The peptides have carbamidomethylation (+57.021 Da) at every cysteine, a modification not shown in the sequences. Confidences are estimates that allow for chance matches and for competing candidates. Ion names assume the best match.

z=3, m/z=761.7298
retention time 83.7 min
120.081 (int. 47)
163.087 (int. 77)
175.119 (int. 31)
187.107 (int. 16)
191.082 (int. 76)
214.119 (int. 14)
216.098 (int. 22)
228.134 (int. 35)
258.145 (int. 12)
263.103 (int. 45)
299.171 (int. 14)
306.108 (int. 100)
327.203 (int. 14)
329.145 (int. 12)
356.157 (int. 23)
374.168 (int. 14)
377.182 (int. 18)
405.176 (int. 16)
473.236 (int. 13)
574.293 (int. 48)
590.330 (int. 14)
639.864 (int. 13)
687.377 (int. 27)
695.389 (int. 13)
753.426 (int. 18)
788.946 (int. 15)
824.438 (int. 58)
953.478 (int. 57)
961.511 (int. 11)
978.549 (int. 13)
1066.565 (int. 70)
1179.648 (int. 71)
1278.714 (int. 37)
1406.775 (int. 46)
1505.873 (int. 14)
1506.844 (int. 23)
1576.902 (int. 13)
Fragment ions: y1 +R at 175.119, y5 at 574.293, y6 +I at 687.377, y7 +H at 824.438, y8 +E at 953.478, y9 +I at 1066.565, y10 +L at 1179.648, y10²⁺ at 590.330, y11 +V at 1278.714, y11²⁺ at 639.864, y12 +Q at 1406.775, y13²⁺ +V at 753.426, y14²⁺ +A at 788.946, b1 +(carb)-F at 191.082, b2 +D at 306.108, b3 +V at 405.176, a1 at 163.087, a3 at 377.182, internal VN at 214.119, internal NT at 216.098, internal VQ at 228.134, internal SAV at 258.145, internal AVQ at 299.171, internal VQV at 327.203, internal DVN at 329.145, internal NTSA at 374.168, imm F at 120.081
Candidate peptides:
1. (carb)-FDVNTSAVQVLIEHIGNLDR 99%
PTMs: carbamylation on the N-terminus; Chemical formula: C99H159N29O33; Monoisotopic mass: 2282.1655 Da; Precursor mass error: +0.9 ppm; Bond coverage: 14 of 19; From protein: Clathrin heavy chain 1 (CLTC, Q00610); Measured neutral mass: 2282.168 Da; Order not shown by the fragments: N4-S6, G16-D19

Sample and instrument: Sample source (organism): Homo sapiens. Sample conditions: clinical group: histologically normal; time: adult; material: monocytes; extract: basic reversed-phase peptide fractionation; method: basic reversed-phase fractionation, LTQ Orbitrap Elite; fraction: 02. The protease here was trypsin. Fragmented using HCD.